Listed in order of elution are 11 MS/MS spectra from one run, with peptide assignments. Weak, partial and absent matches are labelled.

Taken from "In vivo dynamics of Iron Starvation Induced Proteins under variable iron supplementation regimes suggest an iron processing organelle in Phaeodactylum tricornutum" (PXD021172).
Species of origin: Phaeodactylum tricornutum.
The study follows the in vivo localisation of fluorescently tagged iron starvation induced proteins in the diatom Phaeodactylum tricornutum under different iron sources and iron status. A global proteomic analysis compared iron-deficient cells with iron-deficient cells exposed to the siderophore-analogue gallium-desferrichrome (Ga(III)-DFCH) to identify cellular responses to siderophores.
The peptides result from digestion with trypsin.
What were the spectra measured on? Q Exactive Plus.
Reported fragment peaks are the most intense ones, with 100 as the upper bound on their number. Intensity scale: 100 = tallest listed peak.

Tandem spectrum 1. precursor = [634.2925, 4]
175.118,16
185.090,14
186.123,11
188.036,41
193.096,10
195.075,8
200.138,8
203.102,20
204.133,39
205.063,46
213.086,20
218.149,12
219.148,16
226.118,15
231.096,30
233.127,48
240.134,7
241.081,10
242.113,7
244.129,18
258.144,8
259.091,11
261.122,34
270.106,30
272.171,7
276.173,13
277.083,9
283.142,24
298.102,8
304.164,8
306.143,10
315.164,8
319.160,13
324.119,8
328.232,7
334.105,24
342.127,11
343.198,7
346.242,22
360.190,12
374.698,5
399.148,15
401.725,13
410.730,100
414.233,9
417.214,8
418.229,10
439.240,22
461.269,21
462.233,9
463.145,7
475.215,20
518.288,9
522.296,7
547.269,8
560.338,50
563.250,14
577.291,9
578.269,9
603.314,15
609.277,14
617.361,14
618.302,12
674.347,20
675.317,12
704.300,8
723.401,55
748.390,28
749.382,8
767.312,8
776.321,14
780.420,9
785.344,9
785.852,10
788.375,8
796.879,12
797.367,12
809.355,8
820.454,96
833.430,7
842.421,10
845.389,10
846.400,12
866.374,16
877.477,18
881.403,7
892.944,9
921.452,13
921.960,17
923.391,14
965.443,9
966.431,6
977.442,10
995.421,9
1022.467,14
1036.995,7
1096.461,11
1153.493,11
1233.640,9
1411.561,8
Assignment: GM(ox)EETEGTNAAH(cam)GEAGVPYVDKAK
Chance of being right: 55%
Alternative assignments: GM(ox)EETEGTNAAHGE(cam)AGVPYVDKAK - 10%; none of these - 35%
Neutral mass: 2533.141 Da
Interpreted peaks under the best match: 410.730 y7^2+ | 820.454 y7 | 723.401 y6 | 560.338 y5 | 205.063 b2 | 270.106 b3-CH4SO | 334.105 b3 | 346.242 y3 | 461.269 y4 | 674.347 internal-PYVDKA | 475.215 internal-PYVD | 921.960 y18^2+ isotope | 399.148 b4-CH4SO | 603.314 internal-PYVDK | 921.452 y18^2+ | 401.725 y7-H2O^2+ | 360.190 internal-VPY | 218.149 y2 | 842.421 y16^2+ | 892.944 y17^2+ | 1233.640 y12 | 414.233 internal-VDKA | 417.214 internal-GVPY | 200.138 y2-H2O | 315.164 internal-DKA | 463.145 b4 | 328.232 y3-H2O | 343.198 internal-VDK

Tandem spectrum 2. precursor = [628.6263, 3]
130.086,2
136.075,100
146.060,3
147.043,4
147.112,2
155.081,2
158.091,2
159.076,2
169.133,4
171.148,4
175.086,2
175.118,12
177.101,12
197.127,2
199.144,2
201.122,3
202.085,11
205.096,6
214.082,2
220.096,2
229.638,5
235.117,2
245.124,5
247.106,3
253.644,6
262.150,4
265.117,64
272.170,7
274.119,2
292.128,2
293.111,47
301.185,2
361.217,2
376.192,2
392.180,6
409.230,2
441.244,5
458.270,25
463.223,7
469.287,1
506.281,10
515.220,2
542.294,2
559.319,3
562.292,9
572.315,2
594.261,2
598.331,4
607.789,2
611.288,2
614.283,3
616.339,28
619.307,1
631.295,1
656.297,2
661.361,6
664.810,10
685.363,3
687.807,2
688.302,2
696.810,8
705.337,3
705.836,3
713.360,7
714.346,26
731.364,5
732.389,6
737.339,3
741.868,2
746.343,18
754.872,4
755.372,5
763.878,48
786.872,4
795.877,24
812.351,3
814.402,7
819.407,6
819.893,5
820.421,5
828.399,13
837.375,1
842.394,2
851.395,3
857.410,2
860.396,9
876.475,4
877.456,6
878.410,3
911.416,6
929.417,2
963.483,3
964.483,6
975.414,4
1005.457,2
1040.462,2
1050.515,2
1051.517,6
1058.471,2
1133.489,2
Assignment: YEVVNREDM(ox)DGTPVSR with an M+1 precursor
Chance of being right: 99%
Modifications: oxidation on M9 | Neutral mass: 1882.857 Da (M+1 peak)
Interpreted peaks: 136.075 Y immonium | 265.117 a2 | 763.878 y14-CH4SO^2+ | 293.111 b2 | 616.339 y6 | 714.346 y13-CH4SO^2+ | 458.270 y4 | 795.877 y14^2+ | 746.343 y13^2+ | 828.399 y15-CH4SO^2+ | 175.118 y1 | 664.810 y12-CH4SO^2+ | 860.396 y15^2+ | 696.810 y12^2+ | 814.402 y8-CH4SO | 713.360 y7-H2O | 392.180 b3 | 229.638 y4^2+ | 441.244 y4-NH3 | 731.364 y7 | 245.124 y2-NH3 | 262.150 y2 | 786.872 y14-H2O^2+ | 598.331 y6-H2O | 171.148 internal-VV-CO | 975.414 y9-H2O | 169.133 internal-PV-CO | 851.395 y15-H2O^2+ | 737.339 y13-H2O^2+ | 559.319 y5 | 361.217 y3 | 158.091 y1-NH3 | 1058.471 y10-CH4SO | 542.294 y5-NH3 | 197.127 internal-PV | 199.144 internal-VV | 1005.457 b8 | 515.220 internal-NRED | 688.302 y12-NH3^2+ | 159.076 internal-GT | 687.807 y12-H2O^2+ | 469.287 internal-VVNR

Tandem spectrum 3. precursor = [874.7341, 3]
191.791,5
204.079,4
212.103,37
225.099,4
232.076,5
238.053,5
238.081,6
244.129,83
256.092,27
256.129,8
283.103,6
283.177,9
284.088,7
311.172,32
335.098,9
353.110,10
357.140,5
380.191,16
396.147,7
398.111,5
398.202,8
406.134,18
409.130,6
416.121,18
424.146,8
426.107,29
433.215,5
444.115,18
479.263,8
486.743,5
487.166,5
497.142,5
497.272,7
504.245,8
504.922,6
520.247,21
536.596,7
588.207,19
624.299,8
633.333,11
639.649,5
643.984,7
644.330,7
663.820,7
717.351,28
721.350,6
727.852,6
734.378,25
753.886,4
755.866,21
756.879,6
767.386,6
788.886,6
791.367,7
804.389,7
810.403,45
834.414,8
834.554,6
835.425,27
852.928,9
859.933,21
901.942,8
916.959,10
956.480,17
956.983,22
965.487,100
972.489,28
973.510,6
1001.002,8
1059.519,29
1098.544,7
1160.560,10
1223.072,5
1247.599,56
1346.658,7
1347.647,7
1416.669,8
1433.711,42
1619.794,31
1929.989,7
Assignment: MMYLPNDHWSPRYDSAFYTVK with an M+1 precursor
Chance of being right: 20%
Alternative assignments: MMYLPN(deam)DHWSPRYDSAFYTVK - 10%; none of these - 70%
Neutral mass: 2621.180 Da (M+1 peak)
Interpreted peaks under the best match: 810.403 y13^2+ | 1433.711 y12 | 1619.794 y13 | 717.351 y12^2+ | 1416.669 y12-NH3 | 1098.544 y18^2+ | 1346.658 y11

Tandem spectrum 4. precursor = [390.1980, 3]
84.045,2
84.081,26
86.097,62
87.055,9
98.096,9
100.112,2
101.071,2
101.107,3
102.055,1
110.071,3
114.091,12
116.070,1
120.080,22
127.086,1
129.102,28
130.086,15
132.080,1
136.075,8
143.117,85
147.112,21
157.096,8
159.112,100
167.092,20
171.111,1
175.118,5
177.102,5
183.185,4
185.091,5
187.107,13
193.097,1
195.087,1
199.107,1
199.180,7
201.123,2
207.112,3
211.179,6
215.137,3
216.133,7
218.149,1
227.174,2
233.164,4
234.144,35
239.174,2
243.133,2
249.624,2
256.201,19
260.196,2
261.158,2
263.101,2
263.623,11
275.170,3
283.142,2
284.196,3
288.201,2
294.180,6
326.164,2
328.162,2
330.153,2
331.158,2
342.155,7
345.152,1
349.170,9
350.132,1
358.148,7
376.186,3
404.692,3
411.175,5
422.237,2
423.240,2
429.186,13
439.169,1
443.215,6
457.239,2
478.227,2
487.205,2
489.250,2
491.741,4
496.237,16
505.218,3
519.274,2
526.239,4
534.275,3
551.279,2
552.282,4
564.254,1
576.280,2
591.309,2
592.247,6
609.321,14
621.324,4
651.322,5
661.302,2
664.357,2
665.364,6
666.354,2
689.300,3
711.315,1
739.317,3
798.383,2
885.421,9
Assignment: SVPSFH(cam)YFK
Chance of being right: 75%
Alternative assignments: none of these - 25%
Neutral mass: 1167.572 Da
Interpreted peaks: 159.112 a2 | 129.102 y1-H2O | 84.081 K-NH3 immonium | 120.080 F immonium | 147.112 y1 | 130.086 y1-NH3 | 429.186 internal-SFH(cam) | 187.107 b2 | 885.421 y6 | 136.075 Y immonium | 592.247 internal-SFH(cam)Y | 443.215 y6^2+ | 294.180 y2 | 411.175 internal-SFH(cam)-H2O | 651.322 y4 | 491.741 y7^2+ | 526.239 internal-PSFH(cam) | 505.218 internal-FH(cam)Y | 110.071 H immonium | 689.300 internal-PSFH(cam)Y | 101.107 K immonium | 457.239 y3 | 798.383 y5 | 328.162 y7^3+ | 326.164 y4^2+

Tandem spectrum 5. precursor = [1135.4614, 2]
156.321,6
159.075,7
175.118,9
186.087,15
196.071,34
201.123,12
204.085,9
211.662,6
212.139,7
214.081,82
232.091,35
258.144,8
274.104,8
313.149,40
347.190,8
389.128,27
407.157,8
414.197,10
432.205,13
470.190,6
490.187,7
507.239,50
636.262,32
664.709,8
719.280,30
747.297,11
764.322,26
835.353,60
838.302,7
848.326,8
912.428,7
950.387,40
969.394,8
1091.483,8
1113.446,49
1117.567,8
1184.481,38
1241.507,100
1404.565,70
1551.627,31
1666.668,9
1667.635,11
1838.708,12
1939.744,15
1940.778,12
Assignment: (cam)-SSVTGDDFYGAYDAQEC(cam)AEK
Chance of being right: 70%
Alternative assignments: none of these - 30%
Neutral mass: 2268.908 Da
Interpreted peaks: 1241.507 y11 | 214.081 b2-H2O | 1404.565 y12 | 835.353 y7 | 1113.446 y9 | 950.387 y8 | 313.149 b3-H2O | 1184.481 y10 | 232.091 b2 | 636.262 y5 | 1551.627 y13 | 719.280 b7 | 389.128 internal-TGDD | 764.322 y6 | 1939.744 y17 | 432.205 b4 | 1838.708 y16 | 201.123 internal-VT | 747.297 y6-NH3 | 414.197 b4-H2O | 1666.668 y14 | 258.144 y2-H2O | 347.190 y3 | 848.326 b8-H2O | 407.157 internal-GAYD | 274.104 internal-TGD | 490.187 y4-NH3 | 159.075 internal-TG

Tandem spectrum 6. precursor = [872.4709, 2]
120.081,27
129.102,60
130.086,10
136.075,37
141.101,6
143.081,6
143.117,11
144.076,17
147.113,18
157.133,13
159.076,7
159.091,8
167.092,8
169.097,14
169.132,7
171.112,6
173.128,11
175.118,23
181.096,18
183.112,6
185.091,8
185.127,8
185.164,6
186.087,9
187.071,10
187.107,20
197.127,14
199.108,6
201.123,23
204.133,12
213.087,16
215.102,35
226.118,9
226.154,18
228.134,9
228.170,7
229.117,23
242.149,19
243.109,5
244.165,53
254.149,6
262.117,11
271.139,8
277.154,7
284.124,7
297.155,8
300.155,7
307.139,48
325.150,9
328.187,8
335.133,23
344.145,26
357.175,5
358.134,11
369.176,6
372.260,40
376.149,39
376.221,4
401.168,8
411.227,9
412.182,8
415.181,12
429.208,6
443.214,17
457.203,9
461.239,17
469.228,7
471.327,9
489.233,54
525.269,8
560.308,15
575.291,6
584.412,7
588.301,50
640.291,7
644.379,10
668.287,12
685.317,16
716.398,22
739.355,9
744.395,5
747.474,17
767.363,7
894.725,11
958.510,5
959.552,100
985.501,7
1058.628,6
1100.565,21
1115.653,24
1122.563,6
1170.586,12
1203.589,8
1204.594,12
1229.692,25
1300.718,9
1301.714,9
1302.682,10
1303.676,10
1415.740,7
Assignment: VDLDANGVPDYLVKPK with an M+1 precursor
Chance of being right: 99%
Modifications: none | Neutral mass: 1742.927 Da (M+1 peak)
Interpreted peaks: 959.552 y8 | 129.102 y1-H2O | 489.233 internal-PDYL | 244.165 y2 | 588.301 internal-PDYLV | 372.260 y3 | 376.149 internal-PDY | 136.075 Y immonium | 215.102 b2 | 344.145 internal-DLD | 1229.692 y11 | 1115.653 y10 | 716.398 internal-PDYLVK | 187.107 a2 | 226.154 y2-H2O | 147.113 y1 | 443.214 b4 | 747.474 y6 | 685.317 b7 | 668.287 b7-NH3 | 415.181 internal-DLDA | 358.134 internal-DANG | 130.086 y1-NH3 | 1301.714 y12 isotope | 471.327 y4 | 1300.718 y12 | 328.187 b3 | 271.139 internal-NGV | 1415.740 y13 | 300.155 internal-LDA | 584.412 y5 | 767.363 b8-NH3 | 254.149 internal-GVP | 1058.628 y9 | 369.176 internal-GVPD | 243.109 internal-ANG | 376.221 internal-YLV

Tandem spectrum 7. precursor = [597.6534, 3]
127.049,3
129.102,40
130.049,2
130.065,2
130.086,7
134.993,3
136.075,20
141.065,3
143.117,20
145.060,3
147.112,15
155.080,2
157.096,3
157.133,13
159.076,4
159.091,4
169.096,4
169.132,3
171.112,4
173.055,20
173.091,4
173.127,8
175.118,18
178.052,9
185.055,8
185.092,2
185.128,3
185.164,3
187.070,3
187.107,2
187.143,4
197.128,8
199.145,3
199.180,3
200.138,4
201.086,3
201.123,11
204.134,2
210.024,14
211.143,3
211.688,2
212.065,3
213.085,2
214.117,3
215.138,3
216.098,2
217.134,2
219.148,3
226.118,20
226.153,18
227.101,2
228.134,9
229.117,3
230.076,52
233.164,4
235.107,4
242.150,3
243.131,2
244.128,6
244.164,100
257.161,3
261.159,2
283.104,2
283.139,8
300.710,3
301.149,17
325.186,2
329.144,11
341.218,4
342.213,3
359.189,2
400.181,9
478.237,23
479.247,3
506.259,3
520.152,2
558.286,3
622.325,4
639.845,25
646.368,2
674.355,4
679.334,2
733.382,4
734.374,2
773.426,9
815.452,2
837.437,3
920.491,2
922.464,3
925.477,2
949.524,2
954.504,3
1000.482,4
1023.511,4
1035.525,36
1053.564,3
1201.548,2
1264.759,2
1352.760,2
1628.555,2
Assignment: DGGVAIPQVH(ox)PVVFDPK
Chance of being right: 60%
Alternative assignments: DGGVAIPQVHP(ox)VVFDPK - 15%; none of these - 25%
Neutral mass: 1789.938 Da
Interpreted peaks under the best match: 244.164 y2 | 230.076 b3 | 129.102 y1-H2O | 639.845 y11^2+ | 478.237 internal-PQVH(ox) | 173.055 b2 | 226.153 y2-H2O | 301.149 a4 | 147.112 y1 | 329.144 b4 | 228.134 internal-GVA | 400.181 b5 | 130.086 y1-NH3 | 674.355 internal-PQVH(ox)PV | 341.218 internal-GVAI | 558.286 internal-PVVFD | 145.060 a2 | 506.259 y4 | 954.504 y8 | 837.437 b9 | 1053.564 y9 | 214.117 internal-GGV | 212.065 b3-H2O | 359.189 y3 | 325.186 internal-PQV

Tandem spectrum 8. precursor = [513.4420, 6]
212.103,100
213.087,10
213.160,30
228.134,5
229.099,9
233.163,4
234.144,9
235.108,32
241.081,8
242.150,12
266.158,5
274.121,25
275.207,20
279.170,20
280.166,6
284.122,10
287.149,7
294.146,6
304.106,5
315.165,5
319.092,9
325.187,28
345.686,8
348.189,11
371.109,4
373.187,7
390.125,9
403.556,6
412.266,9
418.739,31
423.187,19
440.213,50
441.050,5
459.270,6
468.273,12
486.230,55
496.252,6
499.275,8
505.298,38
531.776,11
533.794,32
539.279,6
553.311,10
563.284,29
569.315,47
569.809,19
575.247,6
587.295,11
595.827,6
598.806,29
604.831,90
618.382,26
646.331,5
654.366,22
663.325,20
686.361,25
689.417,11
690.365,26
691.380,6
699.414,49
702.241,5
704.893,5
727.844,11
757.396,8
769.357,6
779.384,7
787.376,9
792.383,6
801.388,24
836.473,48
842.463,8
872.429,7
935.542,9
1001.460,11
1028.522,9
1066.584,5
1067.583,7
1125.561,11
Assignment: VIPNLDVFRPADAEETVAAMVHSVTHKK with an M+1 precursor
Chance of being right: 90%
Modifications: none | Neutral mass: 3074.608 Da (M+1 peak)
Interpreted peaks: 604.831 y11^2+ | 440.213 internal-PNLD | 699.414 y6 | 836.473 y7 | 569.315 y10^2+ | 533.794 y9^2+ | 418.739 y7^2+ | 213.160 b2 | 325.187 internal-IPN | 274.121 internal-AAM | 654.366 y12^2+ | 275.207 y2 | 242.150 internal-VAA | 468.273 y8^2+ | 284.122 internal-PAD | 935.542 y8 | 412.266 y3 | 1067.583 y9 isotope | 373.187 internal-VAAM | 595.827 y11-H2O^2+ | 459.270 y8-H2O^2+ | 403.556 y11^3+ | 539.279 internal-PNLDV | 1066.584 y9

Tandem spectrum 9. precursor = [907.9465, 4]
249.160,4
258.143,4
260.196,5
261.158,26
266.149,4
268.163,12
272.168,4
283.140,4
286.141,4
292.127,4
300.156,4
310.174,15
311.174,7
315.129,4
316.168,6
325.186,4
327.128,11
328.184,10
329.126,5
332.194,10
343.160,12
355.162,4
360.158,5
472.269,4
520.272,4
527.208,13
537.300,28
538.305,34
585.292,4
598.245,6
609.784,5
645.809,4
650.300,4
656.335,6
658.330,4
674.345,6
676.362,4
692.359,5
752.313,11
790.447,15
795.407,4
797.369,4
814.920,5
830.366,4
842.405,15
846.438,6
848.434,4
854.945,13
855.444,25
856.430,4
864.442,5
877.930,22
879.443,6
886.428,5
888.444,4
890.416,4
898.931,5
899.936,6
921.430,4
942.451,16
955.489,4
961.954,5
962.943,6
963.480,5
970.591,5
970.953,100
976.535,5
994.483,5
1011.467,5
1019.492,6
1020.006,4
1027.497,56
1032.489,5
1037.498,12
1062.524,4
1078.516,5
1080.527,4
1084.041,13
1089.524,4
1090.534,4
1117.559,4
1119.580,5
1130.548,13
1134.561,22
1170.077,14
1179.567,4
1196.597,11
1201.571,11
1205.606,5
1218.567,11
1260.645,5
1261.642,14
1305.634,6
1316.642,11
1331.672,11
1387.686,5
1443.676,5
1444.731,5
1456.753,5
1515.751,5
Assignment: FLATTSAPNDAEAATLLGEAFNSQEDRELYINR with an M+1 precursor
Chance of being right: 90%
Modifications: none | Neutral mass: 3627.757 Da (M+1 peak)
Interpreted peaks: 970.953 y16^2+ | 1027.497 y17^2+ | 261.158 b2 | 1134.561 y19^2+ | 877.930 y14^2+ | 942.451 y15^2+ | 842.405 y13^2+ | 1170.077 y20^2+ | 1084.041 y18^2+ | 527.208 internal-PNDAE | 343.160 internal-AEAA | 1218.567 b12 | 1196.597 y21-H2O^2+ | 327.128 internal-PND | 332.194 b3 | 674.345 b7-H2O | 598.245 internal-PNDAEA | 1305.634 y23^2+ | 1443.676 b15-H2O | 692.359 b7 | 1205.606 y21^2+ | 886.428 b9-NH3 | 961.954 y16-H2O^2+ | 1090.534 b11 isotope | 1089.524 b11 | 300.156 internal-LGE | 283.140 internal-APN

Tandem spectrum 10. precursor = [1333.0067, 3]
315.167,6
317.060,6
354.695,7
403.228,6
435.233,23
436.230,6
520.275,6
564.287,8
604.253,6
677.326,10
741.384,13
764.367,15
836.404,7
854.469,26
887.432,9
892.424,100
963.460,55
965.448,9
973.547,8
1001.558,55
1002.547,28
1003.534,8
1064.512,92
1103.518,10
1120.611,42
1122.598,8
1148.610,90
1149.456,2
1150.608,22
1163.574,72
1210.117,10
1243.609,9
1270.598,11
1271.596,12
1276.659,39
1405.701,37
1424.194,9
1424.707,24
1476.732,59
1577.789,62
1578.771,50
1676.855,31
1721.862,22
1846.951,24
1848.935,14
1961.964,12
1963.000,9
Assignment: TRPETGVLFFPGSSPFQNADGLVTAELVTAGASNQPYR with an M+2 precursor
Chance of being right: 98%
Modifications: none | Neutral mass: 3995.998 Da (M+2 peak)
Interpreted peaks: 892.424 y8 | 1064.512 y10 | 1148.610 b10 | 1163.574 y11 | 1577.789 y15 | 1476.732 b14 | 963.460 y9 | 1120.611 a10 | 1276.659 y12 | 1405.701 y13 | 1676.855 y16 | 854.469 b8 | 1424.707 y28^2+ isotope | 1846.951 y18 | 435.233 y3 | 764.367 y6 | 1848.935 b17 | 741.384 b7 | 1961.964 y19 | 1103.518 b21^2+ | 677.326 y5 | 1424.194 y28^2+

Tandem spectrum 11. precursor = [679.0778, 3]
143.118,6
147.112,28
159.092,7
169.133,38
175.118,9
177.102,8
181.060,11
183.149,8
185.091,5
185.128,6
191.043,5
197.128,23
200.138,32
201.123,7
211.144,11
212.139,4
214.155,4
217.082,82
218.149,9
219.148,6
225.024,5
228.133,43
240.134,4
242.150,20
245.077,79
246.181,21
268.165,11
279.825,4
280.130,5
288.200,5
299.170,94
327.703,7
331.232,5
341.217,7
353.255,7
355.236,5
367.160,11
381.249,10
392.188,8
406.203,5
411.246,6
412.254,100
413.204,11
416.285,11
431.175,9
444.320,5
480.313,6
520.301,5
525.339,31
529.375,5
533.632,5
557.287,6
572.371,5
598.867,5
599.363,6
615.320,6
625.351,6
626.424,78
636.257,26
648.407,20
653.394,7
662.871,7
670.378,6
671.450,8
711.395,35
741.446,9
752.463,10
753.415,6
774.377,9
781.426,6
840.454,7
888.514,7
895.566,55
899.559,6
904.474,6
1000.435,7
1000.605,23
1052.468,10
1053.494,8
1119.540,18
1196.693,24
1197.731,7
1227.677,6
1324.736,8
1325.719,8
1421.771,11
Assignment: (cam)-VAALLQVSPVTDIVQILAK
Chance of being right: 75%
Alternative assignments: none of these - 25%
Neutral mass: 2034.212 Da
Interpreted peaks: 412.254 b4 | 299.170 b3 | 228.133 b2 | 200.138 a2 | 525.339 b5 | 147.112 y1 | 1000.605 y9 | 413.204 internal-PVTD | 752.463 b7 | 218.149 y2 | 671.450 y6 | 653.394 b6 | 201.123 y2-NH3 | 341.217 internal-LQV | 899.559 y8 | 599.363 y11^2+ isotope | 625.351 internal-PVTDIV | 355.236 internal-LLQ | 444.320 y4 | 331.232 y3 | 572.371 y5 | 598.867 y11^2+